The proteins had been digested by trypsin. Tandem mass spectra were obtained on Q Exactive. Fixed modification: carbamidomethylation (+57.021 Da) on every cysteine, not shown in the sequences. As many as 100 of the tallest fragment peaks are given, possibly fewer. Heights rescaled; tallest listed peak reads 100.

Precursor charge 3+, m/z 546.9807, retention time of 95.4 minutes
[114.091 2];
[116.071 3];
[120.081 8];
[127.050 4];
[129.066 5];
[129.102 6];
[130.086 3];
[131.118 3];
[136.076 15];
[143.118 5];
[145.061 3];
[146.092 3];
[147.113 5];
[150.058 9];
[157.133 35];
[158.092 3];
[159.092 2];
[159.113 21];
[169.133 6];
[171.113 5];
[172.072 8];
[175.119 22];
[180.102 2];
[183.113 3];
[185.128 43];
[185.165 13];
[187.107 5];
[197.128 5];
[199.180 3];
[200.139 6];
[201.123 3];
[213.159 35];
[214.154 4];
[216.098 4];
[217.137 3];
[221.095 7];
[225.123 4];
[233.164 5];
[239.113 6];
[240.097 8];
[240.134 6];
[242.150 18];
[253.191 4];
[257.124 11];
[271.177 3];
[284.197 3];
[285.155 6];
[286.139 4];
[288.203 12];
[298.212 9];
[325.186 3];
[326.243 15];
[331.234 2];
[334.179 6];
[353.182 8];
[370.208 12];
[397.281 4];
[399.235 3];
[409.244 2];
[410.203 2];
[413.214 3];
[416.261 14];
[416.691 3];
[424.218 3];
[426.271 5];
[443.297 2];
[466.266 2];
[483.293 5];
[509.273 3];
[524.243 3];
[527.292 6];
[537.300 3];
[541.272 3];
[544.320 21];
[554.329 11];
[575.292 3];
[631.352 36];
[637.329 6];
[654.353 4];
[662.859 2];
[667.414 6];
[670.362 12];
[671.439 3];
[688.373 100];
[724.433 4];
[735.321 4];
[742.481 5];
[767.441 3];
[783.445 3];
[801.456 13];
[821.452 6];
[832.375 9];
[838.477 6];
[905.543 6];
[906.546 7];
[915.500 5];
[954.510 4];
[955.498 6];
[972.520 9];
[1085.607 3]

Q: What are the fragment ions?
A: y1 +R 175.119 | y2 +I 288.203 | y3 +Q 416.261 | y4 +Q 544.320 | y5 +S 631.352 | y6 +G 688.373 | y7 +L 801.456 | y8 +N 915.500 | y9 +G 972.520 | y10 +L 1085.607 | b2 +AL 185.128 | b3 +I 298.212 | b4 +Q 426.271 | b5 +Q 554.329 | b6 +L 667.414 | b7 +G 724.433 | b8 +N 838.477 | y1-NH3 158.092 | y2-NH3 271.177 | y3-NH3 399.235 | y4-NH3 527.292 | y6-H2O 670.362 | y7-H2O 783.445 | y9-H2O 954.510 | y9-NH3 955.498 | b4-NH3 409.244 | b5-NH3 537.300 | b8-NH3 821.452 | a2 157.133 | int GS-H2O 127.050 | int LG-CO 143.118 | int GS 145.061 | int LG 171.113 | int GN 172.072 | int IQ-CO 214.154 | int SQ 216.098 | int IQ 242.150 | int QQ 257.124 | int LGN 285.155 | int IQQ 370.208 | int QLGN 413.214 | int LIQQ 483.293

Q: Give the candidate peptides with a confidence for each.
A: ALIQQLGNLGSQQIR
ID confidence: almost certain, 99%

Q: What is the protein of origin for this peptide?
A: Xanthine dehydrogenase/oxidase (A0A8C4IQP1), residues 335 to 349; it is shared, with other genes numbering 8.

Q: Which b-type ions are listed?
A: b2, b3, b4, b5, b6, b7 and b8.